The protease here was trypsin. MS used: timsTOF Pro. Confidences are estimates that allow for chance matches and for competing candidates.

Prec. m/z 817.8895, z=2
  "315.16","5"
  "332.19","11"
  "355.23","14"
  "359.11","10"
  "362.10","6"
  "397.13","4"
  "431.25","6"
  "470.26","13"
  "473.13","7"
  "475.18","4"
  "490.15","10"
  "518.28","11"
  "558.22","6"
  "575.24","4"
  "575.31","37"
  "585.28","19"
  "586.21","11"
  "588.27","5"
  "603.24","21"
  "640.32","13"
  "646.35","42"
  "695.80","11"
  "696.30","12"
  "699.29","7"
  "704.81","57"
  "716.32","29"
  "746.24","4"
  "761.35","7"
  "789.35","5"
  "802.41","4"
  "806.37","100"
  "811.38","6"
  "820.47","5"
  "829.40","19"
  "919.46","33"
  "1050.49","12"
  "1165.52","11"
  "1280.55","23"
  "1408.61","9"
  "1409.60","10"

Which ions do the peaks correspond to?
315.16 -> y3-NH3; 332.19 -> y3; 355.23 -> b3; 359.11 -> int QDD; 362.10 -> int DDM; 431.25 -> y4; 470.26 -> b4; 475.18 -> int DDMI; 490.15 -> int QDDM; 518.28 -> y5; 575.31 -> y6; 585.28 -> b5; 646.35 -> y7; 695.80 -> y13-H2O++; 696.30 -> y13-NH3++; 699.29 -> b6-NH3; 704.81 -> y13++; 716.32 -> b6; 761.35 -> y14++; 789.35 -> y8-NH3; 806.37 -> y8; 829.40 -> b7; 919.46 -> y9; 1050.49 -> y10; 1165.52 -> y11; 1280.55 -> y12; 1408.61 -> y13; 1409.60 -> y13 M+1

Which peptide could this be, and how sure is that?
LIQDDMIC(+57.02)AGSVQGK - secure

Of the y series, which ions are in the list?
y3, y4, y5, y6, y7, y8, y9, y10, y11, y12, y13 and y14.

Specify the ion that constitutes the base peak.
The ion y8 accounts for m/z 806.37: the last 8 residues (CAGSVQGK), charge 1+.